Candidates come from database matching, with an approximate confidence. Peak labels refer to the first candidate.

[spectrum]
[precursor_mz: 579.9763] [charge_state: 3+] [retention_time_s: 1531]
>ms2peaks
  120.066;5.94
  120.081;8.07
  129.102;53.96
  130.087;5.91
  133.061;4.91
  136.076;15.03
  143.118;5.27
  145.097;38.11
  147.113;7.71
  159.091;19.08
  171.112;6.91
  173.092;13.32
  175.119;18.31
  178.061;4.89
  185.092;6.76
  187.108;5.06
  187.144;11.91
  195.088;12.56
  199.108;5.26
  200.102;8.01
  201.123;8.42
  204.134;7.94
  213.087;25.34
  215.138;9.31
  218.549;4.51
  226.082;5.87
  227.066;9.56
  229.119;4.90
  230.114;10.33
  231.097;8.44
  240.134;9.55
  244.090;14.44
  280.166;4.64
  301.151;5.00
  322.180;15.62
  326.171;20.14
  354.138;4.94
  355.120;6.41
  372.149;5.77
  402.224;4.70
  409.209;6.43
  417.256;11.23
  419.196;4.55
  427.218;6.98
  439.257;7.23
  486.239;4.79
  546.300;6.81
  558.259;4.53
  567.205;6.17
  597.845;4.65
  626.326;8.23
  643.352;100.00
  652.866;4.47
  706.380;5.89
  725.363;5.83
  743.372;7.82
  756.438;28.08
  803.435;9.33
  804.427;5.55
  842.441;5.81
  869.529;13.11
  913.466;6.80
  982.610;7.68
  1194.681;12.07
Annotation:
- 175.119: y1
- 417.256: y3
- 546.300: y4
- 643.352: y5
- 322.180: y5++
- 756.438: y6
- 869.529: y7
- 982.610: y8
- 1194.681: y10
- 597.845: y10++
- 173.092: b2
- 301.151: b3
- 626.326: y5-NH3
- 652.866: y11-H2O++
- 145.097: a2
- 326.171: internal-PDL
- 372.149: internal-QDQ
- 439.257: internal-PDLL
Shortlist:
* TAQDQPDLLLPENKR (near certain)
Error: +0.8 ppm; Matched intensity: 44%; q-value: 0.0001; Precursor neutral mass: 1736.907 Da; Termini: one end was not made by the enzyme; Stretches of unproven order: T1-A2, D4-Q5, P6-D7, N13-K14

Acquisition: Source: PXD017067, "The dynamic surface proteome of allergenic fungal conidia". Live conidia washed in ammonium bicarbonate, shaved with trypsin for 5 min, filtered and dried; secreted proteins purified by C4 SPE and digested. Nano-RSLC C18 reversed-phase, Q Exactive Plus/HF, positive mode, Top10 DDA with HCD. Sample details: organism: Alternaria alternata; material: resting conidia. The enzyme used for digestion was trypsin.